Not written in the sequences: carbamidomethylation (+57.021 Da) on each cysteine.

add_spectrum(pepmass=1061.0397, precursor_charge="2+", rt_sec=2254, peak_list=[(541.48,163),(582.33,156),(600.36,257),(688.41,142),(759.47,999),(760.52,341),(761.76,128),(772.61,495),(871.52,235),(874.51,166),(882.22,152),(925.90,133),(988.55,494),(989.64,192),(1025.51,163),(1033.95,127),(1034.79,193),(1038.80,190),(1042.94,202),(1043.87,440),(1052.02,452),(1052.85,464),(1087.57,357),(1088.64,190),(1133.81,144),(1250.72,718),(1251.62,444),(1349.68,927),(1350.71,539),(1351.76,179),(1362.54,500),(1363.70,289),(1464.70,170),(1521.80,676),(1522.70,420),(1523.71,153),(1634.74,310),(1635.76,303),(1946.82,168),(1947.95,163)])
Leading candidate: ASLSKLGDVYVNDAFGTAHR [almost certain]
Modifications: none
Backbone bonds with an ion: 15 of 19
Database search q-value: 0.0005
Observed mass: 2120.065 Da
Peaks accounted for: 541.48 y5, 688.41 y6 +F, 759.47 y7 +A, 874.51 y8 +D, 988.55 y9 +N, 1087.57 y10 +V, 1250.72 y11 +Y, 1349.68 y12 +V, 1464.70 y13 +D, 1521.80 y14 +G, 1634.74 y15 +L, 882.22 y16++ +K, 925.90 y17++ +S, 1025.51 y19++ +SL, 600.36 b6, 772.61 b8 +GD, 871.52 b9 +V, 1034.79 b10 +Y, 1133.81 b11 +V, 1362.54 b13 +ND, 1946.82 b19, 582.33 b6-H2O, 1052.02 parent-H2O++, 760.52 y7 M+1, 989.64 y9 M+1, 1088.64 y10 M+1, 1251.62 y11 M+1, 1350.71 y12 M+1, 1363.70 b13 M+1, 1522.70 y14 M+1, 1635.76 y15 M+1, 1947.95 b19 M+1

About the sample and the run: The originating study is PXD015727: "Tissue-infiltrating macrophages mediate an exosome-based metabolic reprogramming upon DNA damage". Organism of origin: Mus musculus. The sample: run type: fraction series; material: bone marrow-derived macrophage conditioned medium; medium: serum-free medium; time: 24 hours culture; extract: SDS-PAGE gel slices, in-gel trypsin digest. Cleaved with trypsin. The mass spectrometer was LTQ Orbitrap. Fragment masses are of low resolution, good to about 0.5 m/z.